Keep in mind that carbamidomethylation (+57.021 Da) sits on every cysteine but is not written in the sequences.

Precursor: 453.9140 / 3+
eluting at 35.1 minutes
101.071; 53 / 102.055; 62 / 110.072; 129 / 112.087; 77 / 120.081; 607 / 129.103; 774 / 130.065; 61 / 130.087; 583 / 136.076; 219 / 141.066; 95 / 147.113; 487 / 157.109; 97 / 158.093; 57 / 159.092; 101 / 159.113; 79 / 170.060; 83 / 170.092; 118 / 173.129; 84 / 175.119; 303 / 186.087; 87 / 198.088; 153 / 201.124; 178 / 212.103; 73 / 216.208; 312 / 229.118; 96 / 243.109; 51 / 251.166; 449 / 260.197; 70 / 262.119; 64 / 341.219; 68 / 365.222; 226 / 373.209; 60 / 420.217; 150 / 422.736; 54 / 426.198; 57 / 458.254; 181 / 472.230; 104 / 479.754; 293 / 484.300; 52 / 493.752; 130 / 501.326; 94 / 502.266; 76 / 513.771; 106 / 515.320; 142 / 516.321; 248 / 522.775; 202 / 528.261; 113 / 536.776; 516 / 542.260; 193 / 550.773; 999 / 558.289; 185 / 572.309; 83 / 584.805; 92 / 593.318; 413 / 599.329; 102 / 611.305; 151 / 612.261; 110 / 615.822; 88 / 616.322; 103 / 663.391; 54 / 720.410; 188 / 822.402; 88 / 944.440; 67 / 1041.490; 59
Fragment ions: 147.113: y1+, 260.197: y2+, 472.230: b3+, 420.217: b6++, 493.752: b7++, 550.773: b8++, 129.103: y1-H2O+, 130.087: y1-NH3+, 593.318: y9-H2O++, 611.305: b4-NH3+, 822.402: b6-NH3+, 542.260: b8-NH3++, 102.055: Imm-E, 112.087: Imm-R-NH3, 120.081: Imm-F, 159.092: Imm-W
Putative peptide: RWERPNFNIK (99%)
Modifications: none
Monoisotopic mass: 1358.7208 Da
Cleavages seen: 5 of 9
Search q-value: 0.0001
Protein match: Large ribosomal subunit protein bL19m (MRPL19, P49406)
Residues: 232-241
Species: Homo sapiens
Precursor neutral mass: 1358.720 Da

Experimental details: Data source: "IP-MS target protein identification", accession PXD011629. Conditions of this sample: material: SDS-PAGE gel band of immunoprecipitate; treatment: immunoprecipitation with monoclonal antibody; extract: antibody pull-down, in-gel digest. Enzymatic digestion was performed using trypsin. Dissociation method: HCD.